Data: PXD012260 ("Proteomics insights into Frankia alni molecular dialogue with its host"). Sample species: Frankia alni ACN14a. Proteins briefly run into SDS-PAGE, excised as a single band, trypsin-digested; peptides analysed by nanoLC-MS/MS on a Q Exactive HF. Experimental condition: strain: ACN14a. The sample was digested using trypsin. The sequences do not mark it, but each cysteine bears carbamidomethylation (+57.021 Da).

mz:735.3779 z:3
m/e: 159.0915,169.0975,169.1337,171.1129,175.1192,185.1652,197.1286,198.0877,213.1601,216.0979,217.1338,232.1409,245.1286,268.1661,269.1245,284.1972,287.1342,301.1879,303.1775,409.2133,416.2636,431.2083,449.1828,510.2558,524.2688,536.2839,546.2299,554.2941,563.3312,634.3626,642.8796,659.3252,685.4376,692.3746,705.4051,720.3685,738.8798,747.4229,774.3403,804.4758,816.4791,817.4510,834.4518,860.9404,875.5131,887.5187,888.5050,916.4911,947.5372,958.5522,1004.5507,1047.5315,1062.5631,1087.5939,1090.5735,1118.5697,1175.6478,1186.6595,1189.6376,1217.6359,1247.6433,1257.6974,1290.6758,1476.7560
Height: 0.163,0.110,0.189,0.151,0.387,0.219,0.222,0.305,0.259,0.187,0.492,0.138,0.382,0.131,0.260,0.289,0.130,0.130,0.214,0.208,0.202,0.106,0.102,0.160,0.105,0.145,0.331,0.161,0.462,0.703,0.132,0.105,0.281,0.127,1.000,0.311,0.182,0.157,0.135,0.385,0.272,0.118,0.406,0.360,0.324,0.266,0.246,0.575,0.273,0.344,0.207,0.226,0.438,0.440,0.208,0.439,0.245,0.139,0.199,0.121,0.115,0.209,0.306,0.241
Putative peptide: GGTAPAVFNAANEEAVAAFLAGR
ID confidence: 0.99
Also possible: none in contention
Theoretical neutral mass: 2203.1022 Da | Error: +4.4 ppm | Share of listed intensity explained: 33% | Bonds covered: 14 of 22 | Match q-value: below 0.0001 | Protein's organism: Frankia alni | Precursor neutral mass: 2203.112 Da | Order taken from the database: G1-T3, P5-V7, F8-A11, N12-E13
Ions assigned: y(1) at 175.1192, b(3)-H2O at 198.0877, b(3) at 216.0979, y(2) at 232.1409, internal PAV at 268.1661, b(4)-H2O at 269.1245, b(4) at 287.1342, y(3) at 303.1775, y(4) at 416.2636, b(7)-H2O at 536.2839, b(7) at 554.2941, y(5) at 563.3312, y(6) at 634.3626, y(7) at 705.4051, y(8) at 804.4758, y(9) at 875.5131, y(10) at 1004.5507, y(12) at 1247.6433
Probable second peptide in the scan: LVAVEAAMGLINLR (2+, m/z 735.43): b(2) at 213.1601, b(3) at 284.1972, y(6) at 685.4376, y(7) at 816.4791, y(8) at 887.5187, y(9) at 958.5522, y(10) at 1087.5939, y(11) at 1186.6595, y(12) at 1257.6974